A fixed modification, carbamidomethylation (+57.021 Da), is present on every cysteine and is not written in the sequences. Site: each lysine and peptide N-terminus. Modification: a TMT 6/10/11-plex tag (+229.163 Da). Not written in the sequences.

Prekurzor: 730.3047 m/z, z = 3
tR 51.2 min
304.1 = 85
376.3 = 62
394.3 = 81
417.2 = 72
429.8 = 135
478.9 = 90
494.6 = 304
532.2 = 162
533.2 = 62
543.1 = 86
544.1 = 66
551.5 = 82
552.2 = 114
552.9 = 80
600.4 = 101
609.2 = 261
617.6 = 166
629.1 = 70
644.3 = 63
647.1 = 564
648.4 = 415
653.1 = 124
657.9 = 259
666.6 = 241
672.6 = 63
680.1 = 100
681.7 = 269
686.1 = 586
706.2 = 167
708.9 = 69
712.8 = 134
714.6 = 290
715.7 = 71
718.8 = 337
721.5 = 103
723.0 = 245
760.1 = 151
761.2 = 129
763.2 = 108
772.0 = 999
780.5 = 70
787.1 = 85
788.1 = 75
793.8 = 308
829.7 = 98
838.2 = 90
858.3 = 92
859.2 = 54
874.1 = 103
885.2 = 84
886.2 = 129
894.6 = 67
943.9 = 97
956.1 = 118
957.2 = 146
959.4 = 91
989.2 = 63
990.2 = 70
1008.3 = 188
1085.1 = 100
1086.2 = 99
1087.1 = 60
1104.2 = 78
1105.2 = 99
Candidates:
#1 ETES(ph)EAEDDNLDDLER - low
#2 ET(ph)ESEAEDDNLDDLER - low
From protein: Serine/arginine repetitive matrix protein 1 (Srrm1, Q52KI8)
Species: Mus musculus
Precursor neutral mass: 2187.892 Da
Ion assignments (best match): y2 = 304.1, y3 = 417.2, y4 = 532.2, y4+i = 533.2, b8-H3PO4^2 = 551.5, b8^2 = 600.4, b9-H3PO4^2 = 609.2, y10^2 = 617.6, y5-H2O = 629.1, y5 = 647.1, y11^2 = 653.1, b10-H2O^2 = 706.2, y6 = 760.1, b11^2 = 772.0, b12-H3PO4^2 = 780.5, b5-H3PO4 = 787.1, b6-H3PO4 = 858.3, b6-H3PO4+i = 859.2, y7 = 874.1, b5 = 885.2, b6 = 956.1, y8 = 989.2, b7 = 1085.1, y9 = 1104.2

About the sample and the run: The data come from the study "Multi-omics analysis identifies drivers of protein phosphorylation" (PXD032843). Species of origin: Mus musculus. Sample conditions: strain: Collaborative Cross strains (mixed in multiplex); material: liver; treatment: fasted 6 hours; extract: Fe-NTA phosphopeptide enrichment; multiplexed samples: male and female mice of 58 Collaborative Cross strains plus pooled reference. The enzyme used for digestion was trypsin. These are CID spectra. Fragment masses are of low resolution, good to about 0.5 m/z.